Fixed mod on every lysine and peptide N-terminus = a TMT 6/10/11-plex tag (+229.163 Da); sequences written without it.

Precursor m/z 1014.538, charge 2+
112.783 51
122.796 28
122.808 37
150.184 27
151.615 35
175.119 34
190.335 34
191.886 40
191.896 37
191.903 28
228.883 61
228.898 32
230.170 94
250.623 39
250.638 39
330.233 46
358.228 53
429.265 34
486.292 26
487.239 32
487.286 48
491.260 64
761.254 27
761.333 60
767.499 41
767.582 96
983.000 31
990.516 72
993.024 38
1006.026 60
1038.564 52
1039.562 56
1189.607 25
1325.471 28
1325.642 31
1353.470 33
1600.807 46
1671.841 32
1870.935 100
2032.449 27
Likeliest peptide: QAGLEFDQAYTSVLTR (very likely, 90%)
Elemental formula: C87[13C]4H143N22[15N]O29
Monoisotopic mass: 2027.0527 Da
Explained intensity: 31%
Source protein: 2,3-bisphosphoglycerate-dependent phosphoglycerate mutase (gpmA, A0A2A5L7N8)
Species: Lacticaseibacillus rhamnosus
Neutral mass: 2027.061 Da
Residues the ladder does not order: L4-D7, Q8-A9, Y10-T15
Identified fragments:
175.119: y1
1038.564: y9
358.228: b1
429.265: b2
486.292: b3
990.516: b7
1189.607: b9
330.233: a1
1006.026: precursor-NH3++
230.170: tag ion
1039.562: y9 isotope

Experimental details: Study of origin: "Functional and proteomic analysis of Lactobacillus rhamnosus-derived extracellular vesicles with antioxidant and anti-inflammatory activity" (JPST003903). Source organism: Lacticaseibacillus rhamnosus. The sample: strain: BS-Pro-8 (KCTC 15876BP); material: bacterial vesicles (extracellular vesicles and cell-derived vesicles, pooled); method: TMT 6-plex, nano-LC C18, Orbitrap Exploris 480; tmt channels: extracellular vesicles and cell-derived vesicles. Proteolytic enzyme: trypsin. Fragmentation was done with HCD.